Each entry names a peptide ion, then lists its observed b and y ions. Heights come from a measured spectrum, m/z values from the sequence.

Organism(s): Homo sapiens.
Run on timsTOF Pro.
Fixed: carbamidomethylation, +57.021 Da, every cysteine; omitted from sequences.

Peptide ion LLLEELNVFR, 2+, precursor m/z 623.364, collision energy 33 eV
421.256 (100) <y3>
535.299 (92) <y4>
648.383 (56) <y5>
777.425 (89) <y6>
906.468 (50) <y7>
1019.552 (46) <y8>

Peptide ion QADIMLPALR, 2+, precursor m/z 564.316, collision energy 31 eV
315.130 (100) <b3>
359.240 (79) <y3>
428.214 (23) <b4>
456.293 (70) <y4>
569.377 (99) <y5>
700.417 (52) <y6>
813.502 (55) <y7>
928.528 (51) <y8>

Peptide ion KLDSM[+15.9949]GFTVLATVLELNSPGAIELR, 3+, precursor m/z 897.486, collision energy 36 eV
417.246 (28) <y3>
590.308 (87) <b11(2+)>
601.367 (57) <y5>
640.831 (48) <b12(2+)>
656.367 (69) <y12(2+)>
690.366 (36) <b13(2+)>
746.908 (100) <b14(2+)>
755.441 (57) <y7>
756.425 (14) <y14(2+)>
795.371 (28) <b7>
811.429 (41) <b15(2+)>
842.473 (41) <y8>
896.418 (32) <b8>
956.516 (78) <y9>
968.508 (52) <b18(2+)>
995.487 (36) <b9>
1050.589 (48) <y20(2+)>
1069.600 (60) <y10>
1179.608 (66) <b11>
1198.643 (30) <y11>
1258.669 (29) <b24(2+)>
1281.678 (24) <y24(2+)>
1311.727 (40) <y12>
1379.724 (20) <b13>

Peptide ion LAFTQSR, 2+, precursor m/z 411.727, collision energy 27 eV
262.151 (31) <y2>
390.210 (32) <y3>
491.257 (74) <y4>
638.326 (100) <y5>
648.335 (23) <b6>
709.363 (75) <y6>

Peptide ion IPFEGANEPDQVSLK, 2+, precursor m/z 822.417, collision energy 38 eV
347.229 (100) <y3>
358.213 (47) <b3>
487.255 (31) <b4>
544.277 (70) <b5>
574.356 (19) <y5>
615.314 (42) <b6>
729.357 (14) <b7>
786.436 (5) <y7>
955.452 (28) <b9>
1029.521 (53) <y9>
1070.479 (53) <b10>
1100.558 (52) <y10>
1157.580 (23) <y11>
1286.622 (41) <y12>

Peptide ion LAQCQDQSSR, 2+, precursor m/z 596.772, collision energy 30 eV
262.151 (72) <y2>
473.218 (62) <b4>
477.242 (15) <y4>
592.269 (39) <y5>
720.327 (6) <y6>
880.358 (92) <y7>
1008.416 (100) <y8>
1079.453 (44) <y9>

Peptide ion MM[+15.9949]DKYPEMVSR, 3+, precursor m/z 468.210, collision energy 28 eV
262.151 (45) <y2>
361.219 (63) <y3>
394.110 (63) <b3>
492.260 (53) <y4>
621.302 (71) <y5>
685.268 (59) <b5>
718.355 (73) <y6>
881.419 (57) <y7>
1009.514 (100) <y8>

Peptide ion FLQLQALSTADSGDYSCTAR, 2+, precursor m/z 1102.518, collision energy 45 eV
347.204 (86) <y3>
389.218 (76) <b3>
594.266 (87) <y5>
630.361 (44) <b5>
701.398 (88) <b6>
757.330 (14) <y6>
814.482 (39) <b7>
872.357 (29) <y7>
901.514 (60) <b8>
929.378 (100) <y8>
1016.410 (44) <y9>
1073.599 (50) <b10>
1131.437 (70) <y10>
1202.474 (46) <y11>
1303.522 (11) <y12>
1390.554 (41) <y13>
1503.638 (9) <y14>

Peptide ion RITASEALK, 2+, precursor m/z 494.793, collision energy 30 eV
260.197 (83) <y2>
442.277 (66) <b4>
529.309 (76) <b5>
547.309 (44) <y5>
658.352 (100) <b6>
719.393 (72) <y7>
729.389 (67) <b7>
842.473 (52) <b8>

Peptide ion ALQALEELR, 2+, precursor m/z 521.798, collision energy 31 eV
288.203 (18) <y2>
313.187 (29) <b3>
384.224 (20) <b4>
417.246 (36) <y3>
546.288 (73) <y4>
659.372 (83) <y5>
730.409 (100) <y6>
755.393 (13) <b7>
858.468 (93) <y7>

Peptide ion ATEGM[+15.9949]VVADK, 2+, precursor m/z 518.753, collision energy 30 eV
262.140 (100) <y2>
432.245 (91) <y4>
531.314 (71) <y5>
605.260 (48) <b6>
678.349 (71) <y6>
735.371 (65) <y7>
864.413 (68) <y8>

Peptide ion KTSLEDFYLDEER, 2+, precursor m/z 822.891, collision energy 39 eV
304.162 (100) <y2>
317.182 (55) <b3>
433.204 (40) <y3>
548.231 (31) <y4>
661.315 (32) <y5>
674.336 (41) <b6>
824.378 (48) <y6>
971.447 (24) <y7>
1086.474 (61) <y8>
1212.578 (52) <b10>
1215.516 (27) <y9>
1328.600 (13) <y10>
1341.621 (37) <b11>
1415.633 (41) <y11>
1516.680 (45) <y12>